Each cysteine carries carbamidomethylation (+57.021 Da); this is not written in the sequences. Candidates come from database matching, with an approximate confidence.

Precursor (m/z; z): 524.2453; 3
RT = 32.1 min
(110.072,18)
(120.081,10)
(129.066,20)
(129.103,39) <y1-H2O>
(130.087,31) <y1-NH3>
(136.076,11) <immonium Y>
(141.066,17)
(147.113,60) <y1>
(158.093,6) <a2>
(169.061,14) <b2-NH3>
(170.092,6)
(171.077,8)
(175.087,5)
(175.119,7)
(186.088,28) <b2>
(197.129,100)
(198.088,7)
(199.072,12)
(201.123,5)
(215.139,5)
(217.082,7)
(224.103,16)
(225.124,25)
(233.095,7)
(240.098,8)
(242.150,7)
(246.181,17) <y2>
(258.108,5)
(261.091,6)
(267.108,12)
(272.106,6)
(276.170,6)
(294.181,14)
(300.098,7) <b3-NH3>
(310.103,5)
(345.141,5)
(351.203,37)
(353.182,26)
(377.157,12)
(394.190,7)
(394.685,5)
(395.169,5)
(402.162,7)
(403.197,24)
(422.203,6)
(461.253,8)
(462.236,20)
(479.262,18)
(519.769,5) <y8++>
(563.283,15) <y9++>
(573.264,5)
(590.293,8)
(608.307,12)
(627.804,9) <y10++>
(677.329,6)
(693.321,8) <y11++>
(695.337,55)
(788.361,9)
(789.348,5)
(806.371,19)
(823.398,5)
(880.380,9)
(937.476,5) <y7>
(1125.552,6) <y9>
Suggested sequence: ANMESTYQRDEVK
Assignment confidence: 99%
Not ruled out: none close
Elemental formula: C64H103N19O25S
Precursor error: +3.0 ppm
Explained intensity: 29%
Bonds covered: 7 of 12
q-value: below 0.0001
From protein: Intermediate filament protein ifb-1 (ifb-1, Q19289)
Taxon: Caenorhabditis elegans
Neutral mass: 1569.714 Da
Residues whose order the peaks leave open: A1-N2, Y7-E11

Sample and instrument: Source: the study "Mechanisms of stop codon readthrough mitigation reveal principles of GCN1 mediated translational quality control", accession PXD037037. Organisms in this study: Caenorhabditis elegans and Homo sapiens. Proteolytic enzyme: trypsin. These are HCD spectra acquired on Q Exactive HF.